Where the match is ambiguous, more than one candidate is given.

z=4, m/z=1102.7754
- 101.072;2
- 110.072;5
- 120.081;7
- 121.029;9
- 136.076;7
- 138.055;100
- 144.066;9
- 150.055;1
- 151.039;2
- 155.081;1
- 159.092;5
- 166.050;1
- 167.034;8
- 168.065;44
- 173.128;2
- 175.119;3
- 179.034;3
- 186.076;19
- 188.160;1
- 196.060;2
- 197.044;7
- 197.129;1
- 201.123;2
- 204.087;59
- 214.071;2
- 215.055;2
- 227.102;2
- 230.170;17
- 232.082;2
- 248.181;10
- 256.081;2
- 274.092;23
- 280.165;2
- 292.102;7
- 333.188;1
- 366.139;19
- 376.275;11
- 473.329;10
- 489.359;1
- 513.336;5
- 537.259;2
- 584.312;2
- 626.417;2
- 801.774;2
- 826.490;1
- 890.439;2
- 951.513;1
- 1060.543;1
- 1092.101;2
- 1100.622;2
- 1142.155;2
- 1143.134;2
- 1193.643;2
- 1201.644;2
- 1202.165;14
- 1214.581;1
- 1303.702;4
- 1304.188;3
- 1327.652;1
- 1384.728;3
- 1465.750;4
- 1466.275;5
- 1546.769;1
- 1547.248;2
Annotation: HexNAc fragment at 138.055, HexNAc at 204.087, HexNAc-2H2O at 168.065, NeuAc-H2O at 274.092, HexNAc-H2O at 186.076, HexHexNAc at 366.139, whole tag at 230.170, Y1++ at 1202.165, y1 at 376.275, HexNAc fragment at 144.066, NeuAc at 292.102, immonium F at 120.081, immonium H at 110.072, y2 at 513.336, Y4++ at 1465.750, Y2++ at 1303.702, Y3++ at 1384.728, Y0++ at 1100.622, y3 at 626.417, Y1+++ at 801.774, y5 at 826.490, Y5++ at 1546.769
Interpretation: [TMT6plex]-GLGFNLTELAEAEIHK[TMT6plex] with an N-glycan of about 2206 Da, composition not settled, taking the precursor as the M+2 isotope peak
Est. probability: 90%
Other candidates: n/a
Observed mass: 4407.072 Da

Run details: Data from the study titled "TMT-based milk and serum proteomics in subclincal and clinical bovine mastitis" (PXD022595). The sample was prepared from Bos taurus. Conditions of this sample: material: serum. Enzymatic digestion was performed using trypsin. Instrument: Q Exactive.